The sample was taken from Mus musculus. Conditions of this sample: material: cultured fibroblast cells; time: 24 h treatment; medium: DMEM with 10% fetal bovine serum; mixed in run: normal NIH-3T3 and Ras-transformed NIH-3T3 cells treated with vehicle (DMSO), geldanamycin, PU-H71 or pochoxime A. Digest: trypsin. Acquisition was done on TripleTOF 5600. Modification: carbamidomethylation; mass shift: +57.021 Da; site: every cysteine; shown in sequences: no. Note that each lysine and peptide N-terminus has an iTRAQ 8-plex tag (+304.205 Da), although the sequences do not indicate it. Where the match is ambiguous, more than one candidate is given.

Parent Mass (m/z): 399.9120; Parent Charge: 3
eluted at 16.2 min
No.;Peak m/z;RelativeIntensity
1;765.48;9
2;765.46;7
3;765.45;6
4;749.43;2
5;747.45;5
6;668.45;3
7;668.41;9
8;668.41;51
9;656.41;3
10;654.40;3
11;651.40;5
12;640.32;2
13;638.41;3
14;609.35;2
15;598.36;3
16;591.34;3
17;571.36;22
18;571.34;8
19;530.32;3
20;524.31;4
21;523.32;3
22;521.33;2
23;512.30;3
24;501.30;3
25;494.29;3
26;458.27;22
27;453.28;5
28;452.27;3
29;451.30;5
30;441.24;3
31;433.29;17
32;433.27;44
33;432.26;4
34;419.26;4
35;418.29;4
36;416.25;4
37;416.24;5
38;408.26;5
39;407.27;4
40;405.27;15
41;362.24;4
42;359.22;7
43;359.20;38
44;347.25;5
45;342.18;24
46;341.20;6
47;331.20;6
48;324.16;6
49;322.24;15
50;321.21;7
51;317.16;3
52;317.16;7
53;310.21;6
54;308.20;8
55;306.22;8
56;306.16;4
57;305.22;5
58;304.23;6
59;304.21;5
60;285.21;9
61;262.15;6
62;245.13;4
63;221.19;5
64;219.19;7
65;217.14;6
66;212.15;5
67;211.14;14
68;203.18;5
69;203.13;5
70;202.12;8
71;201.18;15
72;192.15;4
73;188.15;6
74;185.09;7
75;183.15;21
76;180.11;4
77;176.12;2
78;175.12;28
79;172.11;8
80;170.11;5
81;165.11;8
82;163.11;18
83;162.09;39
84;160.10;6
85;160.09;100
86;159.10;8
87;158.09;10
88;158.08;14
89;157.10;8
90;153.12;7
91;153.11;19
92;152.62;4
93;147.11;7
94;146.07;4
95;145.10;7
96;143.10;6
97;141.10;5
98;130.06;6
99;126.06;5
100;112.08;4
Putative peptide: QPPLVPSR
Confidence in the match: confident
Elemental formula: C47[13C]7H92N15[15N]O14 | Calculated monoisotopic mass: 1196.7184 Da | Matched intensity: 32% | Bonds covered: 7 of 7 | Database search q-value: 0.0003 | Organism: Mus musculus | Observed mass: 1196.714 Da | Order not shown by the fragments: none
Fragment annotation: 175.12 -> y1; 262.15 -> y2; 359.20 -> y3; 458.27 -> y4; 571.36 -> y5; 668.41 -> y6; 765.46 -> y7; 433.27 -> b1; 530.32 -> b2; 158.09 -> y1-NH3; 245.13 -> y2-NH3; 341.20 -> y3-H2O; 342.18 -> y3-NH3; 747.45 -> y7-H2O; 405.27 -> a1; 308.20 -> int PPL; 310.21 -> int PLV; 494.29 -> int PLVPS